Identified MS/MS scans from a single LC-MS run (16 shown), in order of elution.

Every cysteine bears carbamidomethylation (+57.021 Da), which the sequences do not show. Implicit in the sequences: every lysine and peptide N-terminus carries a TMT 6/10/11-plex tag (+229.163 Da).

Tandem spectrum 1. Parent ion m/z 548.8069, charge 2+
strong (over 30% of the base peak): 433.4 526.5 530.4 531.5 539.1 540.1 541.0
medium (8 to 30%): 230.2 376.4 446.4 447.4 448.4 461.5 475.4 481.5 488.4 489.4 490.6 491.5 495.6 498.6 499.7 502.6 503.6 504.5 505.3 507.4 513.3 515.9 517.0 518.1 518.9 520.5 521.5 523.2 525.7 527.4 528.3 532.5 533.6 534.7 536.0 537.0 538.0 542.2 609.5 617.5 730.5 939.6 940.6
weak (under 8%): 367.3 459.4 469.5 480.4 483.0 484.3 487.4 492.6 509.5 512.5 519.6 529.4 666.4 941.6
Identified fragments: y4+ = 488.4; y5+ = 617.5; y6+ = 730.5; b1+ = 367.3; b2+ = 480.4; b3+ = 609.5; prec-H2O++ = 540.1
Peptide matches:
1. HLEANQR 90%
Intensity explained: 16% | Protein's organism: Synechococcus elongatus

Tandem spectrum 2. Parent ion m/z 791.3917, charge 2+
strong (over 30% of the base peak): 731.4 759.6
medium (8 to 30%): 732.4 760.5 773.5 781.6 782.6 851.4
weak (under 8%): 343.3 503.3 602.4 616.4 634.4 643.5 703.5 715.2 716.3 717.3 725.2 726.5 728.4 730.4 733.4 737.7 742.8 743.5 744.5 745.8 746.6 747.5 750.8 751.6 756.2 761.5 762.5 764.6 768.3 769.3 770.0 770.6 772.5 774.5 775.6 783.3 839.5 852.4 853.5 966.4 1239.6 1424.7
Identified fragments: y7+ = 851.4; b5+ = 731.4; b5+ isotope = 732.4; y7+ isotope = 852.4
Peptide matches:
1. ISGEDPYATPM(ox)R 90%
Intensity explained: 25%

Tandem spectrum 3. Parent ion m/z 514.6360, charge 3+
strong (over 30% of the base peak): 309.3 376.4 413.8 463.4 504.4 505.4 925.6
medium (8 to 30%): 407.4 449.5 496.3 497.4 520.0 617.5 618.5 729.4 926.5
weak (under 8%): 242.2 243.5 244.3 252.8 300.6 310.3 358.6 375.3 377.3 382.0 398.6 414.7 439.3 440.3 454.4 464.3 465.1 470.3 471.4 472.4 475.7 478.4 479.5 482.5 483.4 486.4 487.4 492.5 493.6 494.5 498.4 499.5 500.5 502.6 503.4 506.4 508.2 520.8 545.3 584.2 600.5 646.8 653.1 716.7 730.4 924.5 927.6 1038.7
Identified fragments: y1+ = 376.4; y2+ = 504.4; y3+ = 617.5; y3++ = 309.3; y4+ = 716.7; y5++ = 407.4; b3+ = 499.5; b5+ = 729.4; b6++ = 413.8; b7+ = 925.6; b7++ = 463.4; b8+ = 1038.7; b8++ = 520.0; y2-H2O+ = 486.4; y2-NH3+ = 487.4; y3-NH3+ = 600.5; y1+ isotope = 377.3; y2+ isotope = 505.4; y3+ isotope = 618.5; b5+ isotope = 730.4; b7+ isotope = 926.5
Peptide matches:
1. APTDDPVIQK 99%
Intensity explained: 75% | Protein's organism: Synechococcus elongatus

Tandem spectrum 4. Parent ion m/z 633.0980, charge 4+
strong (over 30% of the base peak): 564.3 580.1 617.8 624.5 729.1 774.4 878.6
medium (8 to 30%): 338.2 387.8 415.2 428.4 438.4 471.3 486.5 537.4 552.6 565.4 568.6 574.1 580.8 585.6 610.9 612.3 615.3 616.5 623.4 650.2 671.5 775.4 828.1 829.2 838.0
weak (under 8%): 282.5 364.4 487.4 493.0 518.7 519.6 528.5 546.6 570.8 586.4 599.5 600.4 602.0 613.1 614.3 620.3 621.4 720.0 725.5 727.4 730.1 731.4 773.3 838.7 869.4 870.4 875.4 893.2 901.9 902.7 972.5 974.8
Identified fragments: y2+ = 338.2; y4+ = 564.3; y6+ = 774.4; y6++ = 387.8; y7+ = 875.4; y7++ = 438.4; y9++ = 537.4; y12++ = 838.0; b2+ = 471.3; b3+ = 599.5; b4+ = 727.4; b7++ = 671.5; b8++ = 729.1; b10++ = 828.1; b11++ = 878.6; y4+ isotope = 565.4; y6+ isotope = 775.4
Peptide matches:
1. LQQQQEKDPTTPLPEYR 99%
Intensity explained: 38%

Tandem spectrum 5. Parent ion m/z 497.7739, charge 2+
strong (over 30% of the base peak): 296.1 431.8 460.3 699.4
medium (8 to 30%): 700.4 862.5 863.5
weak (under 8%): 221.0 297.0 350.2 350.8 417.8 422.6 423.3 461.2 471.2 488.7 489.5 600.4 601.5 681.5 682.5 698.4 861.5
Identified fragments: y3+ = 296.1; b3+ = 600.4; b4+ = 699.4; b5+ = 862.5; b4-H2O+ = 681.5; prec-H2O++ = 488.7; b3+ isotope = 601.5; b4+ isotope = 700.4; b5+ isotope = 863.5
Peptide matches:
1. IQEVYGG 98%
Intensity explained: 45% | Protein's organism: Synechococcus elongatus

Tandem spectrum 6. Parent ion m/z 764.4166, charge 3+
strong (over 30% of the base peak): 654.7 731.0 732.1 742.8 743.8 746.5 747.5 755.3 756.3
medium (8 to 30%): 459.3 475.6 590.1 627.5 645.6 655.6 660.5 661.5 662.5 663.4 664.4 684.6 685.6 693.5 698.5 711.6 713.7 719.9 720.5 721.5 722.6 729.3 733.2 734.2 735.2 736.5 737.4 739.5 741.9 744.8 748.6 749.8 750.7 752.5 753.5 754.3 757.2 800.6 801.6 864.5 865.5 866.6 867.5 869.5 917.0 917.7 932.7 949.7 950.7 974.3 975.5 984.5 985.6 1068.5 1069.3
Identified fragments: y6+ = 739.5; y8+ = 949.7; y10++ = 590.1; y11++ = 654.7; y13++ = 747.5; y17++ = 917.0; y18++ = 974.3; b2+ = 459.3; b4+ = 627.5; b7+ = 869.5; b8+ = 984.5; b12++ = 720.5; b16++ or y8-NH3+ = 932.7; y8+ isotope = 950.7; b8+ isotope = 985.6
Peptide matches:
1. DNPAGNADEQTPIVLVRPR 99%
Intensity explained: 22%

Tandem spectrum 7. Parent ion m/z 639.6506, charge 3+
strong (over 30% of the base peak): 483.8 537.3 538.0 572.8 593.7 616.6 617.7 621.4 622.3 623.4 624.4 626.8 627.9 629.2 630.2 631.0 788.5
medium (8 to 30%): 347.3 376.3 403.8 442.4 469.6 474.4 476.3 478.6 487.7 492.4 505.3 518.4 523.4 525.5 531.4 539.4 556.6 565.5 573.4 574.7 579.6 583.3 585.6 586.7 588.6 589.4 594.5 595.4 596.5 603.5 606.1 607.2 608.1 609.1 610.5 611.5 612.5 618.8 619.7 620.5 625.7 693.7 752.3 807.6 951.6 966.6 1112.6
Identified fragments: y4+ = 474.4; y5+ = 531.4; y8+ = 788.5; y9+ = 951.6; y9++ = 476.3; b3+ = 505.3; b4+ = 606.1; b7+ = 966.6; b8++ = 565.5; b9++ = 593.7; b10++ = 629.2; b11++ = 693.7; b14++ = 807.6; b10-H2O++ = 620.5
Peptide matches:
1. M(ox)GATFNVYGAEGGIER 90%
Intensity explained: 20%

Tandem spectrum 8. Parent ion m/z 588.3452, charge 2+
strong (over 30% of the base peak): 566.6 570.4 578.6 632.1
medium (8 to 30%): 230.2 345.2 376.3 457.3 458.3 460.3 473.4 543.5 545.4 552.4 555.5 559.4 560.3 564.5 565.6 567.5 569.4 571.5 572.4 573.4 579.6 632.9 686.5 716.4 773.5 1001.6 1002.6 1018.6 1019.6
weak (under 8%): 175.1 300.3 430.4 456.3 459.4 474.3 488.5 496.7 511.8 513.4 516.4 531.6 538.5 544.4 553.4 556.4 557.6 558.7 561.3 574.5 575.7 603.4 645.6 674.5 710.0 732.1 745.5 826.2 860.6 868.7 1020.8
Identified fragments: y1+ = 175.1; y5+ = 603.4; y6+ = 716.4; b2+ = 460.3; b3+ = 573.4; b4+ = 686.5; b5+ = 773.5; b7+ = 1001.6; b3-H2O+ = 555.5; b6-H2O+ = 868.7; a3+ = 545.4; a5+ = 745.5; b3+ isotope = 574.5; b7+ isotope = 1002.6
Peptide matches:
1. TEILSLDR 90%
Intensity explained: 18% | Protein's organism: Synechococcus elongatus

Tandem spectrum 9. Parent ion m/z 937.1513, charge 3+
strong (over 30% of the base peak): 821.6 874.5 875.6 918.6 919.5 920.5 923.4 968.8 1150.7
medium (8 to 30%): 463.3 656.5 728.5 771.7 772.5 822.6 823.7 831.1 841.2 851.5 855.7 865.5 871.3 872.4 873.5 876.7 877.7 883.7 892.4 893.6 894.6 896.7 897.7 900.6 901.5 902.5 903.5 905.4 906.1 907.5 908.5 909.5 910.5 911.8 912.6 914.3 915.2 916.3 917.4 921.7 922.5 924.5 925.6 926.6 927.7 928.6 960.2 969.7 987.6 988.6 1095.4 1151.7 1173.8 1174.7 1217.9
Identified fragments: y2+ = 463.3; y6+ = 874.5; y7+ = 987.6; y8+ = 1150.7; b6+ = 851.5; b8+ = 1095.4; b16++ = 968.8; b21++ = 1217.9; b14-H2O++ = 821.6; y6+ isotope = 875.6; y7+ isotope = 988.6; y8+ isotope = 1151.7
Peptide matches:
1. YSNGTVDESFSGSVYLPSNLSK 90%
Intensity explained: 30%

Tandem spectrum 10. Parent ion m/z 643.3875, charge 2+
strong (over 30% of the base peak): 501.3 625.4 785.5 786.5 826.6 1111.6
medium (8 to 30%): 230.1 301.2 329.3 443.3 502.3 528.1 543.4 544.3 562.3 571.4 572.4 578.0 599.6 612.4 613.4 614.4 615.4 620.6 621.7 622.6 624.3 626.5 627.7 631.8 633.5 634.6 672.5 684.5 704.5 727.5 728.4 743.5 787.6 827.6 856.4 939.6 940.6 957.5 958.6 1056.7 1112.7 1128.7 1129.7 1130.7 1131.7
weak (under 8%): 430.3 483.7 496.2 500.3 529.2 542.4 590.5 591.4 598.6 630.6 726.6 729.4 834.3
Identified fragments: y6+ = 672.5; y7+ = 785.5; y9+ = 957.5; b1+ = 329.3; b3+ = 501.3; b4+ = 614.4; b5+ = 727.5; b6+ = 826.6; b9+ = 1111.6; y5-NH3+ = 542.4; a1+ = 301.2; b7+ or y9-H2O+ = 939.6; prec-H2O++ = 634.6; b3+ isotope = 502.3; b4+ isotope = 615.4; b5+ isotope = 728.4; y7+ isotope = 786.5; b6+ isotope = 827.6; y9+ isotope = 958.6; b9+ isotope = 1112.7
Peptide matches:
1. VGDILVLGDR 99%
Intensity explained: 51%

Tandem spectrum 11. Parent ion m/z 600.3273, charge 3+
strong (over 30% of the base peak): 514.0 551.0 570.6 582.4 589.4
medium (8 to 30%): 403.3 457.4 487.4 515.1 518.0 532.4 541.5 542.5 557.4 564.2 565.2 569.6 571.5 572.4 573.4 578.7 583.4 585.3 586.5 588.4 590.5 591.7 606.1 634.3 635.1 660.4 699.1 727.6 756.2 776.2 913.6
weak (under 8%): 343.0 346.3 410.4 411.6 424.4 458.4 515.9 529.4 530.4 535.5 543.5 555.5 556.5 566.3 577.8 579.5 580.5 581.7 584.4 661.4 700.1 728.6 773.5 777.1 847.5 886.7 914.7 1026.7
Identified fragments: y3+ = 346.3; y4+ = 403.3; y5+ = 532.4; y6+ = 589.4; y7+ = 660.4; y8+ = 773.5; y9+ = 886.7; b3+ = 555.5; b6+ = 913.6; b7+ = 1026.7; b7++ = 514.0; b8++ = 570.6; b9++ = 606.1; b10++ = 634.3; b11++ = 699.1; b12++ = 727.6; b13++ = 756.2; y6-NH3+ = 572.4; y6+ isotope = 590.5; y7+ isotope = 661.4; b6+ isotope = 914.7
Peptide matches:
1. LPDVCVILAGEGGNR 99%
Intensity explained: 51% | Protein's organism: Synechococcus elongatus

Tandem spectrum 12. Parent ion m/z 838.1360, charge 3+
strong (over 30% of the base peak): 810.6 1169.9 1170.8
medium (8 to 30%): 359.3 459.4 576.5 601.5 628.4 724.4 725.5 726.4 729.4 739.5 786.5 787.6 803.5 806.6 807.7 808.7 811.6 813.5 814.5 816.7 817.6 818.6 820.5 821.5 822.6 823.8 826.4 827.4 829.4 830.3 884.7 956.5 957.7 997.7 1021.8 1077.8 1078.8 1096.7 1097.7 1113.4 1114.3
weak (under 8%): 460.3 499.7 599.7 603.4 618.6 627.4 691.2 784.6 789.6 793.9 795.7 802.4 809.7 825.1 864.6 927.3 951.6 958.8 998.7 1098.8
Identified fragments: y3+ = 359.3; y5+ = 601.5; y6+ = 729.4; y7+ = 786.5; y9+ = 956.5; b5+ = 813.5; b7+ = 997.7; b8+ = 1096.7; b14++ = 807.7; b19++ = 1077.8; b20++ = 1113.4; b21++ = 1169.9; y7+ isotope = 787.6; b7+ isotope = 998.7; b8+ isotope = 1097.7
Peptide matches:
1. LDNQIALVTGSSQGIGQEIAIR 90%
Intensity explained: 35% | Protein's organism: Synechococcus elongatus

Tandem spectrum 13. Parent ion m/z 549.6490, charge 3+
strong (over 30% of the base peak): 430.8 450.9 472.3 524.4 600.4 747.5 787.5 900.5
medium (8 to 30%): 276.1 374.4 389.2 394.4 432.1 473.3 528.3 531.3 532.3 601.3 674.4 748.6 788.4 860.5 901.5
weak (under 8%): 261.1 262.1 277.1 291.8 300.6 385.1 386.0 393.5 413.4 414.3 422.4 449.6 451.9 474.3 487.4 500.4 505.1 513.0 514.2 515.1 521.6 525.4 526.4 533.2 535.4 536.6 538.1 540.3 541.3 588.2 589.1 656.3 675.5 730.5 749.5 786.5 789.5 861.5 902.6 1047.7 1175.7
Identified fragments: y2+ = 262.1; y4+ = 472.3; y5+ = 600.4; y5++ = 300.6; y6+ = 747.5; y6++ = 374.4; y7+ = 860.5; y7++ = 430.8; y8++ = 487.4; b4+ = 674.4; b5+ = 787.5; b5++ = 394.4; b6+ = 900.5; b6++ = 450.9; b7+ = 1047.7; b7++ = 524.4; b8+ = 1175.7; y4+ isotope = 473.3; y5+ isotope = 601.3; b4+ isotope = 675.5; y6+ isotope = 748.6; b5+ isotope = 788.4; y7+ isotope = 861.5; b6+ isotope = 901.5
Peptide matches:
1. IDDTILFQPLSR 99%
Intensity explained: 76% | Protein's organism: Synechococcus elongatus

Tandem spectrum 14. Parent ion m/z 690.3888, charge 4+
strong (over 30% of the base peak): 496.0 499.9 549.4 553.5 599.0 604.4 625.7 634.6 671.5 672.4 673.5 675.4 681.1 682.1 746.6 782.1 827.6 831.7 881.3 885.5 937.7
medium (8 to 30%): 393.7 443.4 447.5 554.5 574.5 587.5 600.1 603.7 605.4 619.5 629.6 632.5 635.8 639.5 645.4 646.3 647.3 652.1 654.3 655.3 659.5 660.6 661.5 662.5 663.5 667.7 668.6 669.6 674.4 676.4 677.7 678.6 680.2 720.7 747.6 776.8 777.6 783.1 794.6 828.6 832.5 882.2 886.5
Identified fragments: y9++ = 496.0; y10++ = 553.5; y12++ = 660.6; y14++ = 746.6; y15++ = 782.1; y16++ = 831.7; y17++ = 881.3; y18++ = 937.7; y18+++ = 625.7; b7+ = 885.5; b13++ = 720.7; b15++ = 827.6; b7+ isotope = 886.5
Peptide matches:
1. AATTDPVIVVADGITDPHNLGAIIR 90%
Intensity explained: 35%

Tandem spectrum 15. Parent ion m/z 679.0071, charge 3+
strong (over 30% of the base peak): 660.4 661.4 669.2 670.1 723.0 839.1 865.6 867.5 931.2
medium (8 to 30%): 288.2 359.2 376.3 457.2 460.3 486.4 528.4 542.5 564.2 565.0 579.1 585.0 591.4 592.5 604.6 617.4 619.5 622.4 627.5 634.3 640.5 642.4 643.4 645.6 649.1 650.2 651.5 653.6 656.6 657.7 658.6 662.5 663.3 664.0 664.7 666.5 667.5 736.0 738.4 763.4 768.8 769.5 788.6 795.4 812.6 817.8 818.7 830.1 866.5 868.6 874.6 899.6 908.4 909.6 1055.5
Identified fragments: y2+ = 288.2; y3+ = 359.2; y4+ = 460.3; y5+ = 591.4; y6+ = 738.4; y7+ = 867.5; y9++ = 564.2; b4+ = 666.5; b6+ = 908.4; b7+ = 1055.5; b7++ = 528.4; b8++ = 585.0; b10++ = 723.0; b11++ = 788.6; b12++ = 839.1; b13++ = 874.6; b14++ = 931.2; b9-H2O++ = 640.5; b12-H2O++ = 830.1; b13-H2O++ = 865.6; b5+ or y13++ = 795.4; y5+ isotope = 592.5; y7+ isotope = 868.6; b6+ isotope = 909.6
Peptide matches:
1. SEGYELFLEM(ox)MTAIR 90%
Intensity explained: 51% | Protein's organism: Synechococcus elongatus

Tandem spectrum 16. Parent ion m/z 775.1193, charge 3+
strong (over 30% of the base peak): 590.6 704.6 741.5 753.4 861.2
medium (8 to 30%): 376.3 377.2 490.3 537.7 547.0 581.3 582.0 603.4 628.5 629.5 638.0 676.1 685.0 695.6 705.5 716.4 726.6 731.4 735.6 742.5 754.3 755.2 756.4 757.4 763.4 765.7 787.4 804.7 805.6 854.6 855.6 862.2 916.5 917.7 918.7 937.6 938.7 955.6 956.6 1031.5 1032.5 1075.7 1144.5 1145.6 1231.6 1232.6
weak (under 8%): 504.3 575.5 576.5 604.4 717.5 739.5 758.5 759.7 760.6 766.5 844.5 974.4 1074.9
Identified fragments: y4+ = 490.3; y5+ = 603.4; y6+ = 716.4; y7+ = 787.4; y8+ = 916.5; y9+ = 1031.5; y10+ = 1144.5; y11+ = 1231.6; y12++ = 685.0; y13++ = 735.6; b4+ = 628.5; b5+ = 741.5; b6+ = 854.6; b7+ = 955.6; b8++ = 547.0; b9++ = 590.6; b11++ = 704.6; b13++ = 804.7; b14++ = 861.2; b15++ = 917.7; b7-H2O+ = 937.6; b9-H2O++ = 581.3; b10-H2O++ = 638.0; b11-H2O++ = 695.6; y5+ isotope = 604.4; y6+ isotope = 717.5; b5+ isotope = 742.5; b6+ isotope = 855.6; b7+ isotope = 956.6; y9+ isotope = 1032.5; y10+ isotope = 1145.6; y11+ isotope = 1232.6
Peptide matches:
1. LSVVLITHSIDEALLLSDR 99%
Intensity explained: 61% | Protein's organism: Synechococcus elongatus

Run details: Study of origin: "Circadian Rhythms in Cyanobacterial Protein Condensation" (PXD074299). Species sampled: Synechococcus elongatus PCC 7942 = FACHB-805. The study asks how the circadian clock controls glycogen metabolism in the cyanobacterium Synechococcus elongatus PCC 7942, focusing on rhythmic condensation of glycogen synthase GlgA. Cells collected at dawn and dusk were separated into insoluble pellet and soluble supernatant fractions, and their proteomes were compared by TMT-labelled quantitative proteomics. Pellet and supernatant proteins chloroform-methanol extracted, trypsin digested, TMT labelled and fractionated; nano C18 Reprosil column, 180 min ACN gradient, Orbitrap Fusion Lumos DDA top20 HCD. Sample conditions: strain: PCC 7942; time: dawn; extract: insoluble pellet fraction. The protein sample was treated with trypsin for digestion. Acquired on Orbitrap Fusion Lumos with CID. Fragment tolerance: 0.5 m/z.